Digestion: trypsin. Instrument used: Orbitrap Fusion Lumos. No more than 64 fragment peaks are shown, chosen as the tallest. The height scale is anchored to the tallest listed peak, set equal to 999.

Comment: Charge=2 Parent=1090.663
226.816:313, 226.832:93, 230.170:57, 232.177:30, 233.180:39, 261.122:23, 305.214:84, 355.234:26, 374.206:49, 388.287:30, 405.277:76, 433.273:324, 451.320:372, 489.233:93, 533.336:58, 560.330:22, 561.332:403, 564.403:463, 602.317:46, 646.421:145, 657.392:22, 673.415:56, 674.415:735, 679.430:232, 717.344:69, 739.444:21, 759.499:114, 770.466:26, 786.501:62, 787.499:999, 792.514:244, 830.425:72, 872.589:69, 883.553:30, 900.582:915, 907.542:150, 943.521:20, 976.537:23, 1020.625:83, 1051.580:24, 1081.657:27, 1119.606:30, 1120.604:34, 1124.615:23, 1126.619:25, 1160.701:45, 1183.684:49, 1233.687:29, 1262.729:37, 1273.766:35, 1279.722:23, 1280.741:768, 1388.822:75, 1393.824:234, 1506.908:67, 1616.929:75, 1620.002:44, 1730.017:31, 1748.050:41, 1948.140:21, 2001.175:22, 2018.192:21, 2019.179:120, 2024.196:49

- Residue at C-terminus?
  K, that is, lysine.

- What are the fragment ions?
  787.499 -> b4 | 900.582 -> b5 | 1280.741 -> y8 | 674.415 -> b3 | 564.403 -> y2 | 561.332 -> b2 | 451.320 -> y1 | 433.273 -> b1 | 792.514 -> y4 | 1393.824 -> y9 | 679.430 -> y3 | 907.542 -> y5 | 646.421 -> a3 | 759.499 -> a4 | 489.233 -> internal PYLD | 305.214 -> whole tag | 1020.625 -> y6 | 405.277 -> a1 | 1616.929 -> b11 | 1388.822 -> b9 | 872.589 -> a5 | 717.344 -> internal PYLDID | 1506.908 -> y10 | 533.336 -> a2 | 374.206 -> internal LPY | 1183.684 -> y7 | 602.317 -> internal PYLDI | 1160.701 -> b7 | 1620.002 -> y11 | 1748.050 -> y12 | 1262.729 -> y8-H2O | 1730.017 -> b12 | 883.553 -> b5-NH3 | 1081.657 -> precursor-H2O^2+ | 770.466 -> b4-NH3 | 355.234 -> internal QLI | 261.122 -> internal PY | 657.392 -> b3-NH3

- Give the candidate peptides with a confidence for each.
  (+304.21)-QQLILPYLDIDIK(+304.21) (99%)